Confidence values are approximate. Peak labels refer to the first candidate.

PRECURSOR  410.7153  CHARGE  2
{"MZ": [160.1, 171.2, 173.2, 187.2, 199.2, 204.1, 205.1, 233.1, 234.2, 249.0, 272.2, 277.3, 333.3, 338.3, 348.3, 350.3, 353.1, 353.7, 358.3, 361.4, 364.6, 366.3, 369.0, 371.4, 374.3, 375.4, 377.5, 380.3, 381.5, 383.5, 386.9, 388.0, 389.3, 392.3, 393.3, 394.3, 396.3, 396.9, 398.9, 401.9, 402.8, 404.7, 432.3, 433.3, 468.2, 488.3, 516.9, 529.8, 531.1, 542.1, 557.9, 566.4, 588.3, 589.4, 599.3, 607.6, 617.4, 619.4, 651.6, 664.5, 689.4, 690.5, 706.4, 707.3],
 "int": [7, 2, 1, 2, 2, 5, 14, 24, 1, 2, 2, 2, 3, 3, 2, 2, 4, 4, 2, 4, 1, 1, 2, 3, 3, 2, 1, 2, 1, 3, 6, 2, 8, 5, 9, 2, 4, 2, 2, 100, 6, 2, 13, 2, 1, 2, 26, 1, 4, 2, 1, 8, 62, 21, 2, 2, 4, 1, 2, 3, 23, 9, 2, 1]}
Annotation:
m/z 204.1: y2
m/z 333.3: y3
m/z 432.3: y4
m/z 588.3: y6
m/z 689.4: y7
m/z 233.1: b2
m/z 389.3: b4
m/z 617.4: b6
m/z 272.2: b3-H2O
m/z 205.1: a2
m/z 401.9: p-H2O++
m/z 433.3: y4 isotope
m/z 589.4: y6 isotope
m/z 690.5: y7 isotope
Likeliest peptide: MTGVVEGK
Estimated confidence: 0.99
Alternatives: -
Chemical formula: C34H61N9O12S
Calculated monoisotopic mass: 819.4160 Da
Mass error: +0.0 ppm
Intensity explained: 65%
Cleavages seen: 5 of 7
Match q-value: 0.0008
Observed mass: 819.416 Da
Residues the ladder does not order: G3-V4, G7-K8

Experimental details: The study covers Bathymodiolus thermophilus and Bathymodiolus azoricus. The peptides result from digestion with trypsin. Fragment tolerance: 0.5 m/z.